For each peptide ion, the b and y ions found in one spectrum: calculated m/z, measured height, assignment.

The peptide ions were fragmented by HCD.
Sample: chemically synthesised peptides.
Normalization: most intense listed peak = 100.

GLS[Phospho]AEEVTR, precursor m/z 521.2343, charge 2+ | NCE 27
mass 171.113 | intensity 31 | ion b2
mass 175.119 | intensity 12 | ion y1
mass 276.167 | intensity 26 | ion y2
mass 317.164 | intensity 3 | ion y5++
mass 338.111 | intensity 16 | ion b3
mass 375.235 | intensity 33 | ion y3
mass 492.724 | intensity 9 | ion y8++
mass 504.278 | intensity 81 | ion y4
mass 538.191 | intensity 2 | ion b5
mass 633.320 | intensity 100 | ion y5
mass 704.357 | intensity 46 | ion y6
mass 871.356 | intensity 68 | ion y7

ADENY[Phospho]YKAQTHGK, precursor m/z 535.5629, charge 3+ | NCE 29
mass 147.113 | intensity 5 | ion y1
mass 187.071 | intensity 59 | ion b2
mass 204.134 | intensity 22 | ion y2
mass 316.114 | intensity 8 | ion b3
mass 321.172 | intensity 6 | ion y6++
mass 341.193 | intensity 18 | ion y3
mass 385.219 | intensity 8 | ion y7++
mass 442.241 | intensity 20 | ion y4
mass 466.751 | intensity 17 | ion y8++
mass 570.299 | intensity 16 | ion y5
mass 588.266 | intensity 53 | ion y9++
mass 641.337 | intensity 54 | ion y6
mass 645.287 | intensity 67 | ion y10++
mass 709.809 | intensity 46 | ion y11++
mass 767.322 | intensity 100 | ion y12++
mass 769.432 | intensity 21 | ion y7
mass 932.495 | intensity 19 | ion y8

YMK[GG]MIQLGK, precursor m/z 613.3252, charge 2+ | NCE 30
mass 147.113 | intensity 12 | ion y1
mass 204.134 | intensity 47 | ion y2
mass 295.111 | intensity 13 | ion b2
mass 317.218 | intensity 35 | ion y3
mass 445.277 | intensity 29 | ion y4
mass 455.220 | intensity 1 | ion b6++
mass 466.273 | intensity 35 | ion y7++
mass 531.794 | intensity 47 | ion y8++
mass 537.249 | intensity 34 | ion b3
mass 558.361 | intensity 29 | ion y5
mass 668.289 | intensity 11 | ion b4
mass 689.401 | intensity 72 | ion y6
mass 781.374 | intensity 11 | ion b5
mass 909.432 | intensity 9 | ion b6
mass 931.539 | intensity 100 | ion y7
mass 1022.516 | intensity 7 | ion b7
mass 1062.580 | intensity 20 | ion y8
mass 1079.538 | intensity 2 | ion b8

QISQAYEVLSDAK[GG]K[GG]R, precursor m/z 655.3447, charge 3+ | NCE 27
mass 175.119 | intensity 14 | ion y1
mass 242.150 | intensity 17 | ion b2
mass 329.182 | intensity 8 | ion b3
mass 330.201 | intensity 2 | ion y3++
mass 365.720 | intensity 13 | ion y4++
mass 417.257 | intensity 17 | ion y2
mass 423.233 | intensity 12 | ion y5++
mass 457.241 | intensity 2 | ion b4
mass 466.749 | intensity 34 | ion y6++
mass 523.291 | intensity 31 | ion y7++
mass 528.278 | intensity 5 | ion b5
mass 572.825 | intensity 20 | ion y8++
mass 637.347 | intensity 26 | ion y9++
mass 659.395 | intensity 19 | ion y3
mass 691.341 | intensity 2 | ion b6
mass 718.878 | intensity 64 | ion y10++
mass 730.432 | intensity 23 | ion y4
mass 754.397 | intensity 77 | ion y11++
mass 818.426 | intensity 17 | ion y12++
mass 820.384 | intensity 11 | ion b7
mass 845.459 | intensity 38 | ion y5
mass 861.942 | intensity 83 | ion y13++
mass 918.484 | intensity 5 | ion y14++
mass 919.452 | intensity 9 | ion b8
mass 932.491 | intensity 100 | ion y6
mass 1045.575 | intensity 47 | ion y7
mass 1144.643 | intensity 14 | ion y8
mass 1273.686 | intensity 9 | ion y9
mass 1436.749 | intensity 4 | ion y10